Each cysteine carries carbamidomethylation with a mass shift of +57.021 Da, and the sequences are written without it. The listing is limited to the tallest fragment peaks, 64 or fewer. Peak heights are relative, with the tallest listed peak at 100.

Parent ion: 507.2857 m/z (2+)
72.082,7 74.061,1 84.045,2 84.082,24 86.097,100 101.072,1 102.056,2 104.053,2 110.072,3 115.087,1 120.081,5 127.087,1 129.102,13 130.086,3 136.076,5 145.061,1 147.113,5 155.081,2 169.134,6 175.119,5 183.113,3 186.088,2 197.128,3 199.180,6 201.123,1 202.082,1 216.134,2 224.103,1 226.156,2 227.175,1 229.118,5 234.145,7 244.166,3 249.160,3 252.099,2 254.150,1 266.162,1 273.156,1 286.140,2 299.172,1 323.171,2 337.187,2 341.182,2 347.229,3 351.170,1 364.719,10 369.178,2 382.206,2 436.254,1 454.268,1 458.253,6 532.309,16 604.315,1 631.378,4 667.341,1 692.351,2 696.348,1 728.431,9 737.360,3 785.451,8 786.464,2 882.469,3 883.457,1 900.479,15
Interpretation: LN[+0.9840]GPVGQLSK
P(correct): 0.99
Alternatives: none in contention
Calculated monoisotopic mass: 1012.5553 Da | Share of listed intensity explained: 78% | Protein match: 6-phosphogluconate dehydrogenase, decarboxylating (gnd, Q1DDR1) | Protein positions: 306-315 | Observed mass: 1012.557 Da | Stretches of unproven order: G6-Q7
Peaks accounted for: immonium V at 72.082 | immonium Q-NH3 at 84.045 | immonium K-NH3 at 84.082 | immonium L/I at 86.097 | immonium Q at 101.072 | internal-GP-CO at 127.087 | y1-H2O at 129.102 | y1-NH3 at 130.086 | y1 at 147.113 | internal-GP at 155.081 | internal-PV-CO at 169.134 | internal-GQ at 186.088 | internal-PV at 197.128 | a2 at 201.123 | y2-H2O at 216.134 | b2 at 229.118 | y2 at 234.145 | internal-GPV at 254.150 | b3 at 286.140 | internal-GQL at 299.172 | y3 at 347.229 | y7²⁺ at 364.719 | internal-N[+0.9840]GPV at 369.178 | internal-PVGQ at 382.206 | y5 at 532.309 | y6 at 631.378 | b7 at 667.341 | y7 at 728.431 | y8 at 785.451 | y9-H2O at 882.469 | y9-NH3 at 883.457 | y9 at 900.479

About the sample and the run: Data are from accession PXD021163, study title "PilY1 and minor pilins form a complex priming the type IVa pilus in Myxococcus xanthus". Organism of origin: Myxococcus xanthus DK 1622. Sample details: strain: DK1622 derivative. The protein sample was treated with trypsin for digestion. These spectra were measured on Q Exactive.